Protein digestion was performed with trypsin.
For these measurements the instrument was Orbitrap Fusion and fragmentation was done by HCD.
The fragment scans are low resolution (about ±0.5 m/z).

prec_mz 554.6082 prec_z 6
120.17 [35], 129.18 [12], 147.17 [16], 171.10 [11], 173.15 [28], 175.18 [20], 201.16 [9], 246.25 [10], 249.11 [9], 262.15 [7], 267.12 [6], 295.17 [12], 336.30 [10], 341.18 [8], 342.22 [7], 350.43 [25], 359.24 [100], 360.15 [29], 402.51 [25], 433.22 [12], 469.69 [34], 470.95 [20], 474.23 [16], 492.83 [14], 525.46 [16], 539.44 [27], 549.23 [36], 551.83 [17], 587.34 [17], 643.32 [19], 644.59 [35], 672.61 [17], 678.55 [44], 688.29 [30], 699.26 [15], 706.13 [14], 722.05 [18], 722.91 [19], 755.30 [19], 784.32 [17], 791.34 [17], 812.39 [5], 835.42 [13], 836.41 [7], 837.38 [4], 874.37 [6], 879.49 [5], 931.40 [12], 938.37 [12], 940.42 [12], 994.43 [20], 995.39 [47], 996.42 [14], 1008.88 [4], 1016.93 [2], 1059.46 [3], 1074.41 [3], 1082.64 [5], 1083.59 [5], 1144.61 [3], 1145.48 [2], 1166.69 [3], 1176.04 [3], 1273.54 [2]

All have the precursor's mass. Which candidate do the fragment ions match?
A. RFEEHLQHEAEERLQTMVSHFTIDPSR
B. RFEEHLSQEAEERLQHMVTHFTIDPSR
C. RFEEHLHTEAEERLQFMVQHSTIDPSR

Chosen: A (RFEEHLQHEAEERLQTMVSHFTIDPSR).

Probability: 0.99
Fragment ions:
F immonium: 120.17
a_1: 129.18
y_1: 175.18
y_2: 262.15
y_3-H2O or b_5-H2O(2+): 341.18
b_5(2+): 350.43
y_3: 359.24
y_3 M+1: 360.15
b_3: 433.22
b_7(2+): 470.95
y_4: 474.23
b_8(2+): 539.44
prec-H2O(6+): 551.83
y_5: 587.34
y_6: 688.29
b_5: 699.26
b_6: 812.39
y_7: 835.42
y_7 M+1: 836.41
b_7: 940.42
b_19(2+): 1176.04